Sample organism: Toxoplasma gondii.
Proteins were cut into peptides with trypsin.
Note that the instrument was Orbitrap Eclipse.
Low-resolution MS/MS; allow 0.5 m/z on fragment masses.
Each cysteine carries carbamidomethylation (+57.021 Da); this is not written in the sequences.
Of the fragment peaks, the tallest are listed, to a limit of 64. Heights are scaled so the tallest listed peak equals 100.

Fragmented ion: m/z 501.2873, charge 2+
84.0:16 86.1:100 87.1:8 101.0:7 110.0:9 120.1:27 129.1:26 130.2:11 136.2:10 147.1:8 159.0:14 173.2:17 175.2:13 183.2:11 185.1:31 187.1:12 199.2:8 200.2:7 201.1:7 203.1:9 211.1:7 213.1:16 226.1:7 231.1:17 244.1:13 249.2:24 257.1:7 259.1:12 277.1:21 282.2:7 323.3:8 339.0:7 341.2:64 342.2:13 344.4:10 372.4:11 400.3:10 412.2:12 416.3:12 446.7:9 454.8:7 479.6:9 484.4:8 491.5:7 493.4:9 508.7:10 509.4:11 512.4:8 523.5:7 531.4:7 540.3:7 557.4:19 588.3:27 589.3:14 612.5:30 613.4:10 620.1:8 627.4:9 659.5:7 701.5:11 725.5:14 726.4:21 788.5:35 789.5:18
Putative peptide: EFILSAPPK (secure, 99%)
Modified residues: none
Elemental formula: C48H76N10O13
Calculated monoisotopic mass: 1000.5593 Da
Share of listed intensity explained: 39%
Order not fixed by the main ion series: E1-F2, L4-S5
Assigned peaks:
y1: 147.1
y2: 244.1
y3: 341.2
y4: 412.2
y6: 612.5
y7: 725.5
b2: 277.1
y1-H2O: 129.1
y3-H2O: 323.3
b2-H2O: 259.1
a2: 249.2
imm(L/I): 86.1
imm(F): 120.1
y6 isotope: 613.4